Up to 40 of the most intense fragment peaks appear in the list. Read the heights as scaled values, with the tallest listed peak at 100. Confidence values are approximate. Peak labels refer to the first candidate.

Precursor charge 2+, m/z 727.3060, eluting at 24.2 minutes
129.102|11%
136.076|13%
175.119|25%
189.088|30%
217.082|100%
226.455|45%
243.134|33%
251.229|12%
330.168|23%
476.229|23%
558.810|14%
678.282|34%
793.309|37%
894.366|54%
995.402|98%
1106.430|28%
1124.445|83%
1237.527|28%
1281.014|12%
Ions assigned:
| m/z | ion |
|---|---|
| 175.119 | y1 |
| 189.088 | a2 |
| 217.082 | b2 |
| 243.134 | internal EI |
| 330.168 | b3 |
| 476.229 | y3 |
| 678.282 | y5 |
| 793.309 | y6 |
| 894.366 | y7 |
| 995.402 | y8 |
| 1106.430 | y9-H2O |
| 1124.445 | y9 |
| 1237.527 | y10 |
Potential peptides:
* SEIETTDSDWDR	99%
Monoisotopic mass: 1452.6005 Da; Share of listed intensity explained: 85%; Backbone bonds with an ion: 8 of 11; Measured neutral mass: 1452.597 Da; Order not fixed by the main ion series: S1-E2, S8-D9, W10-D11

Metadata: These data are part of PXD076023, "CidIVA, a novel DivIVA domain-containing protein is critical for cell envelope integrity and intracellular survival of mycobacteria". The study examines the function of DivIVA-domain proteins of Mycobacterium smegmatis, here the interaction partners of Msm5083 in lipid biogenesis. Anti-FLAG immunoprecipitates from a strain expressing 3XFLAG-tagged Msm5083 and from a control strain carrying the empty 3XFLAG vector, both grown 12 h, were compared in four biological replicates each. Experimental condition: organism: Mycobacterium smegmatis; material: cell lysate immunoprecipitate; treatment: anti-FLAG pull-down; time: 12 h growth. Proteins were cut into peptides with trypsin. The measurements used orbitrap as the mass spectrometer and HCD for fragmentation.